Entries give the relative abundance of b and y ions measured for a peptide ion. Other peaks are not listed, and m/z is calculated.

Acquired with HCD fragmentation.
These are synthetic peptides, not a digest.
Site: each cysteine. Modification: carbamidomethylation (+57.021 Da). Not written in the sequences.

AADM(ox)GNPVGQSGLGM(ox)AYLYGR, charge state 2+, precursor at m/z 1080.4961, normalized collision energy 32
143.081,6 [b2] 175.119,19 [y1]
232.140,74 [y2] 258.108,30 [b3]
395.204,76 [y3] 405.144,22 [b4]
462.165,20 [b5] 508.288,57 [y4]
576.208,60 [b6] 671.351,35 [y5]
673.261,13 [b7] 742.388,31 [y6]
772.329,30 [b8] 792.896,28 [y15++]
829.351,7 [b9] 889.424,8 [y7]
946.445,38 [y8] 957.409,10 [b10]
1044.442,6 [b11] 1059.529,12 [y9]
1116.551,34 [y10] 1203.583,49 [y11]
1214.547,3 [b13] 1271.568,2 [b14]
1331.641,17 [y12] 1388.663,100 [y13]
1487.731,10 [y14] 1584.784,66 [y15]
1698.827,3 [y16] 1755.848,3 [y17]

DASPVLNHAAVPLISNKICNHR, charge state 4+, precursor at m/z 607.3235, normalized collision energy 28
175.119,10 [y1] 187.071,30 [b2]
274.103,15 [b3] 451.247,27 [y11+++]
514.756,5 [y8++] 571.298,12 [y9++]
577.314,2 [y15+++] 586.251,5 [y4]
627.840,5 [y10++] 653.023,12 [y17+++]
676.367,55 [y11++] 686.046,10 [y18+++]
718.397,100 [y19+++] 725.901,8 [y12++]
747.408,62 [y20+++] 761.420,10 [y13++]
796.938,10 [y14++] 865.468,2 [y15++]
922.489,2 [y16++]

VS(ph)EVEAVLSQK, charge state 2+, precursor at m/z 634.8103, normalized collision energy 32
147.113,13 [y1] 267.074,7 [b2]
275.171,13 [y2] 362.203,55 [y3]
437.256,4 [y8++] 475.287,53 [y4]
574.356,30 [y5] 645.393,59 [y6]
774.436,100 [y7] 873.504,44 [y8]
1002.547,12 [y9] 1169.545,5 [y10]